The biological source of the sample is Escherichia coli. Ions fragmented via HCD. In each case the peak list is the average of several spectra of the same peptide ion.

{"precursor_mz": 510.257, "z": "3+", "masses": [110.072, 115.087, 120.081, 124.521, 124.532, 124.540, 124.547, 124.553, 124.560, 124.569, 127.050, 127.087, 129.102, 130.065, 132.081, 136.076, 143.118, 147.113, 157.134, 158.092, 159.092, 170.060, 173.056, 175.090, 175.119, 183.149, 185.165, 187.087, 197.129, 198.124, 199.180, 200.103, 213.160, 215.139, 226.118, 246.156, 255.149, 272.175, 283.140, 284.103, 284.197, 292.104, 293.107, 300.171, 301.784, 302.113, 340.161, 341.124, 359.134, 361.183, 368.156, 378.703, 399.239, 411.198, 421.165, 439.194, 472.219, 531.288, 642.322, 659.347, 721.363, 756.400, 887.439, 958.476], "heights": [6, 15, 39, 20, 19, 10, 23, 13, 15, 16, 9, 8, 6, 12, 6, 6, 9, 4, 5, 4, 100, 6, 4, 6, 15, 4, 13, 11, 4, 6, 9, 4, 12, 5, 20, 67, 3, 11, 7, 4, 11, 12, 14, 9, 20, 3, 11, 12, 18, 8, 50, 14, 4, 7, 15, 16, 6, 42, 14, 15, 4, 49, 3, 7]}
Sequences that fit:
- GDWLVAMPQGLDAR | 0.99
PTMs: none | Chemical formula: C67H105N19O20S | Share of listed intensity explained: 51% | Cleavages seen: 11 of 13 | Protein match: Probable acrylyl-CoA reductase AcuI (acuI, P26646) | Organism: Escherichia coli | Order not fixed by the main ion series: G1-D2, G10-L11
Peak assignments: 158.092 (y1-NH3), 159.092 (W immonium), 173.056 (b2), 175.119 (y1), 185.165 (int. LV-CO), 198.124 (int. PQ-CO), 213.160 (int. LV), 226.118 (int. PQ), 246.156 (y2), 272.175 (int. WL-CO), 283.140 (int. PQG), 284.197 (int. LVA), 300.171 (int. WL), 302.113 (int. DW), 341.124 (b3-H2O), 359.134 (b3), 361.183 (y3), 378.703 (y7 2+), 399.239 (int. WLV), 472.219 (b4), 531.288 (y5), 642.322 (b6), 659.347 (y6), 756.400 (y7), 887.439 (y8), 958.476 (y9)